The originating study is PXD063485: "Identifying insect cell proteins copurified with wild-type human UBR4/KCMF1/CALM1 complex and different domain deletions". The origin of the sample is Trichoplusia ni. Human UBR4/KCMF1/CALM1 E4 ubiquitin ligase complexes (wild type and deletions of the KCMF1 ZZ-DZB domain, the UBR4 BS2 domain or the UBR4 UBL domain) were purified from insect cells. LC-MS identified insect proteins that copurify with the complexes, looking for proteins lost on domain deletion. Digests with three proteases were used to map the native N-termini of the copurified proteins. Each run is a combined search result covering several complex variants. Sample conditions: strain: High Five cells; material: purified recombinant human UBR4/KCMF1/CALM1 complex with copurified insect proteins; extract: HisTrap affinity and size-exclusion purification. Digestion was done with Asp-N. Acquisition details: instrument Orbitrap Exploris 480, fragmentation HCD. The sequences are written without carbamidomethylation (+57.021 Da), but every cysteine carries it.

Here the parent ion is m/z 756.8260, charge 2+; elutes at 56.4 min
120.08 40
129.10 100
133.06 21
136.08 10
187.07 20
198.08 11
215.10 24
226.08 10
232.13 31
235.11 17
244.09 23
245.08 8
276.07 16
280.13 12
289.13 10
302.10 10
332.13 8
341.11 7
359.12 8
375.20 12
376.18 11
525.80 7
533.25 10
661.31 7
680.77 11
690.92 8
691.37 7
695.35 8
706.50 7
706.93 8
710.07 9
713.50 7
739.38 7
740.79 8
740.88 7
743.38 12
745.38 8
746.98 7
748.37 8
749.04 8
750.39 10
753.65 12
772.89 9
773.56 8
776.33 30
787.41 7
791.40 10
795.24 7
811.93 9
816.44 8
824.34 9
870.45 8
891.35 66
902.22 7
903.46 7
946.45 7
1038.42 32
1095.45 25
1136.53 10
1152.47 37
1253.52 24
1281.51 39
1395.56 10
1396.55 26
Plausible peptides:
1) DFNRQDDFGGENV [very likely]
Chemical formula: C63H89N19O25
Calculated mass: 1511.6277 Da
Mass error: +6.4 ppm
Backbone bonds with an ion: 9 of 12
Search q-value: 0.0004
Source protein: Cleavage and polyadenylation specificity factor subunit 6 (LOC113500207, A0A7E5W943)
Position in protein: 18-30
Order taken from the database: D1-R4
Ions assigned: imm. F = 120.08, y2-NH3 = 215.10, int(GGE-H2O) = 226.08, y2 = 232.13, a2 = 235.11, int(GGE) = 244.09, int(QDD) = 359.12, b4 = 533.25, b5 = 661.31, b6 = 776.33, b7 = 891.35, b8 = 1038.42, b9 = 1095.45, b10 = 1152.47, a11 = 1253.52, b11 = 1281.51, b12 = 1395.56